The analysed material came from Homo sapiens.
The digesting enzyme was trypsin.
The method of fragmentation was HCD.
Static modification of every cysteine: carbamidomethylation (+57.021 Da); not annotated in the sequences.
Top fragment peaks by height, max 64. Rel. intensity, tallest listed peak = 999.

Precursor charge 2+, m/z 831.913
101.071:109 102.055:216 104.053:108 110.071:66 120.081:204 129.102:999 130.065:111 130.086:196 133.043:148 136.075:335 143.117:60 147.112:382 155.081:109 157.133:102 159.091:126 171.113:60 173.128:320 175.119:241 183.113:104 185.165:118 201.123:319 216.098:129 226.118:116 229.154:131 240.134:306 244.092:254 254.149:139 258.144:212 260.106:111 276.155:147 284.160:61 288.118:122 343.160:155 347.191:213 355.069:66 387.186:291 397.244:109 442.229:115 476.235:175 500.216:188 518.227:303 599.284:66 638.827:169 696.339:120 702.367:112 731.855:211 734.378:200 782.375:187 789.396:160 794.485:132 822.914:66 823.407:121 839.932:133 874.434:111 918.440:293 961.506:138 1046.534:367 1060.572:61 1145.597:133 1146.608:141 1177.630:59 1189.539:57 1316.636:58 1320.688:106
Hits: {"VTADMVKEALEEAEK": "99%"}
Modifications: none
Explained intensity: 60%
Cleavages seen: 12 of 14
Taxon: Homo sapiens
Precursor neutral mass: 1661.811 Da
Stretches of unproven order: A9-E11
Labelled peaks:
- y1-H2O, 129.102
- y1, 147.112
- y9, 1046.534
- a2, 173.128
- b2, 201.123
- b5, 518.227
- y8, 918.440
- b4, 387.186
- immonium E, 102.055
- y3, 347.191
- y2-H2O, 258.144
- y13++, 731.855
- y1-NH3, 130.086
- b5-H2O, 500.216
- y14++, 782.375
- y4, 476.235
- y11++, 638.827
- y7, 789.396
- y2, 276.155
- y10 iso1, 1146.608
- b3-H2O, 254.149
- y10, 1145.597
- internal-TAD, 288.118
- precursor-NH3++, 823.407
- y12++, 696.339
- b8, 874.434
- immonium M, 104.053
- b2-H2O, 183.113
- b6-H2O, 599.284
- precursor-H2O++, 822.914
- b12, 1316.636